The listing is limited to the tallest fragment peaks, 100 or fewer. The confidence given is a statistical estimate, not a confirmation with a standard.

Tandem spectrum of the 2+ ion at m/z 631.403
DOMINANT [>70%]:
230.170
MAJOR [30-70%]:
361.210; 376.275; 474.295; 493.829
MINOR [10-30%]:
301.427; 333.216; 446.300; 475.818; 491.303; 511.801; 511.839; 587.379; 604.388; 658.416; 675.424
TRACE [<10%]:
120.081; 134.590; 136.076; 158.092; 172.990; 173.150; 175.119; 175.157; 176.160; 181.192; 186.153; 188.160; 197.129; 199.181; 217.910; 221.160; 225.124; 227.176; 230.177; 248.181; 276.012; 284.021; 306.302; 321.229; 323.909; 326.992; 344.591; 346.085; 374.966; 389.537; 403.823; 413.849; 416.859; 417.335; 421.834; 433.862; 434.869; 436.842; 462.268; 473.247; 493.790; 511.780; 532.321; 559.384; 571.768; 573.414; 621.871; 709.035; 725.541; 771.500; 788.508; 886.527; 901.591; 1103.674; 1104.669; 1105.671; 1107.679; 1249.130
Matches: {"[TMT6plex]-MLIALDK[TMT6plex]": 0.99}
Modified residues: a TMT 6/10/11-plex tag on the N-terminus and a TMT 6/10/11-plex tag on K7 | Share of listed intensity explained: 56% | Backbone bonds with an ion: 6 of 6 | Protein's organism: Mus musculus | Measured neutral mass: 1260.791 Da | Order not shown by the fragments: none
Marked peaks:
376.275  y1+ +K[TMT6plex]
491.303  y2+ +D
604.388  y3+ +L
675.424  y4+ +A
788.508  y5+ +I
901.591  y6+ +L
361.210  b1+ +[TMT6plex]-M
474.295  b2+ +L
587.379  b3+ +I
658.416  b4+ +A
771.500  b5+ +L
886.527  b6+ +D
333.216  a1+
446.300  a2+
559.384  a3+
199.181  internal-LI-CO
227.176  internal-LI
230.170  intact tag

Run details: The sample was taken from Mus musculus. Conditions of this sample: run type: fraction series; material: hippocampus; time: 12 months of age; extract: RIPA-insoluble fraction (8 M urea, 2% SDS); tmt mix: wild type and N40K transgenic; fraction: 35. The digesting enzyme was trypsin. Fragmentation: HCD; instrument: Q Exactive HF.